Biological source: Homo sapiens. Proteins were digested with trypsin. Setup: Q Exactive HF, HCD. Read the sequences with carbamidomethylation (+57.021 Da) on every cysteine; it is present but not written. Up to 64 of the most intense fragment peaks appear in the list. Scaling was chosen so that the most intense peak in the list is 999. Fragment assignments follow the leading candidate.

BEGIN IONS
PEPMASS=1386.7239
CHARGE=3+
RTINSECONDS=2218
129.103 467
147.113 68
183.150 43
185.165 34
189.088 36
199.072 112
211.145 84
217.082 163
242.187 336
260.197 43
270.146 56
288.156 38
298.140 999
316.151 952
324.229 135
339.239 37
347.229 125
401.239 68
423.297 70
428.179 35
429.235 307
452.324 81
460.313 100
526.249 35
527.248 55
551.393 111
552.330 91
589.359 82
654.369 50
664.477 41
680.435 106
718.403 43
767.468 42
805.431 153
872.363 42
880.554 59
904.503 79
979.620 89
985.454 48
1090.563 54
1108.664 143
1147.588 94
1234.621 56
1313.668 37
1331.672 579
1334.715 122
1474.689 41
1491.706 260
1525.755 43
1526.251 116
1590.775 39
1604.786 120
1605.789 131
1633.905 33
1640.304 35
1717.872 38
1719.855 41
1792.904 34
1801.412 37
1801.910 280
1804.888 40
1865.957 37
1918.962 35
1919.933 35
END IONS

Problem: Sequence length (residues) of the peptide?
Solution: Residues: 38.

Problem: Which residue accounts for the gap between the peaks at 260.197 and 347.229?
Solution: The distance between the peaks is 87.032, which fits the residue mass of serine (S), 87.032.

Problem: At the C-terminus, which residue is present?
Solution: K, that is, lysine.

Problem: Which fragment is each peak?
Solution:
147.113 → y1
260.197 → y2
347.229 → y3
460.313 → y4
589.359 → y5
718.403 → y6
805.431 → y7
904.503 → y8
1090.563 → y10
1147.588 → y11
1234.621 → y12
1331.672 → y13
1491.706 → y14
1604.786 → y15
1717.872 → y16
1804.888 → y17
1918.962 → y18
1525.755 → y28 2+
1801.412 → y33 2+
217.082 → b2
316.151 → b3
429.235 → b4
767.468 → b7
880.554 → b8
979.620 → b9
1108.664 → b10
1633.905 → b15
129.103 → y1-H2O
242.187 → y2-H2O
1313.668 → y13-H2O
1474.689 → y14-NH3
1792.904 → y33-NH3 2+
199.072 → b2-H2O
298.140 → b3-H2O
189.088 → a2
288.156 → a3
401.239 → a4
183.150 → int(PL-CO)
211.145 → int(PL)
324.229 → int(PLL)
339.239 → int(IKP)
423.297 → int(PLLV)
428.179 → int(PSGGE)
452.324 → int(IKPL)
526.249 → int(PEGLE)
527.248 → int(PSGGEV)
1526.251 → y28 2+ 13C
1605.789 → y15 13C

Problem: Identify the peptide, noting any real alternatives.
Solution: DTVIKPLLVEPEGLEKETTFNSLLCPSGGEVSEELSLK, probability 99%

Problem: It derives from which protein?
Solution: Alpha-2-macroglobulin (A2M, P01023), residues 897 to 934.